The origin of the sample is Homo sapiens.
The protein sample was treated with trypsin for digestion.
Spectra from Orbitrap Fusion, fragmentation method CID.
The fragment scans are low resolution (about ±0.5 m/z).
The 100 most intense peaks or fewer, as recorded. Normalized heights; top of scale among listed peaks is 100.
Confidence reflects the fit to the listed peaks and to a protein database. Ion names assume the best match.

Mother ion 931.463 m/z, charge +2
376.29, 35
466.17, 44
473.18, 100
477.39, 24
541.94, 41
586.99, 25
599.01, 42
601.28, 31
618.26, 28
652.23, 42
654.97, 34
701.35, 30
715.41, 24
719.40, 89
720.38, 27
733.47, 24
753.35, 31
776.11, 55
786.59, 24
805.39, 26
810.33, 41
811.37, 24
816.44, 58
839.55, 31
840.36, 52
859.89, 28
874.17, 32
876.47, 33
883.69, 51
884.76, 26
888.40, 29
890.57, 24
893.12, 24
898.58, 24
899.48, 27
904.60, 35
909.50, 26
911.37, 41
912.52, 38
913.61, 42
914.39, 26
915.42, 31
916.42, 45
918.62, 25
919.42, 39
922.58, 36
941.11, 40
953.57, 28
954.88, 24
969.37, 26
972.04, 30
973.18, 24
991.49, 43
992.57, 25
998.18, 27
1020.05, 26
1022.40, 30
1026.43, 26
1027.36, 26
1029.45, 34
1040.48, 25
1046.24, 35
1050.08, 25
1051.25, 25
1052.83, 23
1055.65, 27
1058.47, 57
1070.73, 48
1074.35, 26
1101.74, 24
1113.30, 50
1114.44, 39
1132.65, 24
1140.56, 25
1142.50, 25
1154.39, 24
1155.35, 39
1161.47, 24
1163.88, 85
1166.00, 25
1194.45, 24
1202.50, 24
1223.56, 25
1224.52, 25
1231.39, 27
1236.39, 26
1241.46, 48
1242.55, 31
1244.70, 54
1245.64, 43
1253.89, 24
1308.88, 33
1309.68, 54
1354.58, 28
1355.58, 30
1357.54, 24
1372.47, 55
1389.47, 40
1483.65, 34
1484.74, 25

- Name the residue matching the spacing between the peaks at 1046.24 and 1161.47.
  The observed gap, 115.23, agrees with the residue mass of aspartate (D), 115.03.

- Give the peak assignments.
  473.18 -> y2, 816.44 -> y5, 1058.47 -> y7, 1244.70 -> y8, 1245.64 -> y8 M+1, 1389.47 -> b12, 922.58 -> parent-H2O++, 376.29 -> y1, 1046.24 -> b9, 701.35 -> y4, 618.26 -> b6, 1040.48 -> y7-H2O, 1161.47 -> b10, 1357.54 -> y9

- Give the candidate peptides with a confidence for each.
  GFNEGLWEIDNNPK(+229.16), probability 0.99

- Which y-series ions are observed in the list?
  y1, y2, y4, y5, y7, y8 and y9.